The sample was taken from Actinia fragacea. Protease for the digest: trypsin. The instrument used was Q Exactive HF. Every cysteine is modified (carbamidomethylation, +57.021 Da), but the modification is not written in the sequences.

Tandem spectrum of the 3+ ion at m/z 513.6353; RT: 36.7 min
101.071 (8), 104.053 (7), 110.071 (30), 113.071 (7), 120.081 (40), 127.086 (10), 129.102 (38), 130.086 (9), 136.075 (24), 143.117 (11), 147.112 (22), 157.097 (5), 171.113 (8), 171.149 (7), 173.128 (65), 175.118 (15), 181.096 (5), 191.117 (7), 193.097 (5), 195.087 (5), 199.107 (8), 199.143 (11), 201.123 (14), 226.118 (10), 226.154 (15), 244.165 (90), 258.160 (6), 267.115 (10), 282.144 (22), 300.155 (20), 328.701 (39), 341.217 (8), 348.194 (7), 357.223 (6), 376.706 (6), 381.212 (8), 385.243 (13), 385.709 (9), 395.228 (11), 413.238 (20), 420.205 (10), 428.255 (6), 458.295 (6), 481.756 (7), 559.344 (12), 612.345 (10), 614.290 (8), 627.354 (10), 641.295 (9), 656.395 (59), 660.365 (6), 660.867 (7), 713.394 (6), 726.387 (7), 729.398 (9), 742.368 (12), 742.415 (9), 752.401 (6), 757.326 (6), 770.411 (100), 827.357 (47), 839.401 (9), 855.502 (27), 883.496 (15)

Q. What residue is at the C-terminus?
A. That is lysine (K).

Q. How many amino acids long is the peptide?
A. 15 amino acid residues.

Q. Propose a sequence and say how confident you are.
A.
  LSRPSATGIPTTIPK (99%)

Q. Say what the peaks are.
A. 129.102: y1-H2O; 130.086: y1-NH3; 143.117: internal-GI-CO; 147.112: y1; 171.113: internal-GI; 173.128: a2; 181.096: internal-PT-H2O; 199.107: internal-PT; 201.123: b2; 226.154: y2-H2O; 244.165: y2; 282.144: internal-PTT-H2O; 300.155: internal-PTT; 328.701: y6++; 348.194: b7-H2O++; 357.223: b3; 376.706: b8-H2O++; 385.243: y7++; 385.709: b8++; 413.238: internal-IPTT; 458.295: y4; 559.344: y5; 612.345: b6; 656.395: y6; 713.394: b7; 742.415: a8; 752.401: b8-H2O; 770.411: b8; 855.502: a9; 883.496: b9